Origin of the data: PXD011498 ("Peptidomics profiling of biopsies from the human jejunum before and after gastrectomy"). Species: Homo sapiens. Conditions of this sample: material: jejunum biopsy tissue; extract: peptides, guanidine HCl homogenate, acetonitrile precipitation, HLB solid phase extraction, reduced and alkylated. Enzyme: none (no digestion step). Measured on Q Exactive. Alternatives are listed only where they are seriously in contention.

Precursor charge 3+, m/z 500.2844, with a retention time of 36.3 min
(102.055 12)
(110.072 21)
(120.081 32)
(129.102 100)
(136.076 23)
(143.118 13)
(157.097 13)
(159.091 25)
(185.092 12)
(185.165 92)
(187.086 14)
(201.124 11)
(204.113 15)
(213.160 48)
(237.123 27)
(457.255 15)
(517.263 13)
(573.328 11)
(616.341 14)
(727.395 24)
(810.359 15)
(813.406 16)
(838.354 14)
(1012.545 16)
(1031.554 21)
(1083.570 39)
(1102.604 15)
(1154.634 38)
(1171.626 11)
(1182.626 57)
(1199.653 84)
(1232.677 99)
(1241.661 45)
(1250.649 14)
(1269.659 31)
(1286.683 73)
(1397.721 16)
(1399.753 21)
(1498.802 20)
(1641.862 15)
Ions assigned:
- y1, 204.113
- y9, 1031.554
- y10, 1102.604
- y11, 1199.653
- y12, 1286.683
- y13, 1399.753
- b2, 213.160
- y4-NH3, 457.255
- y11-NH3, 1182.626
- y12-NH3, 1269.659
- a2, 185.165
- internal SP-CO, 157.097
- internal SP, 185.092
- internal LS, 201.124
- immonium W, 159.091
Possible identities:
  VLSPADKTNVKAAW-[-0.9840] (high)
Precursor error: +0.7 ppm
Protein's organism: Homo sapiens
Neutral mass: 1497.831 Da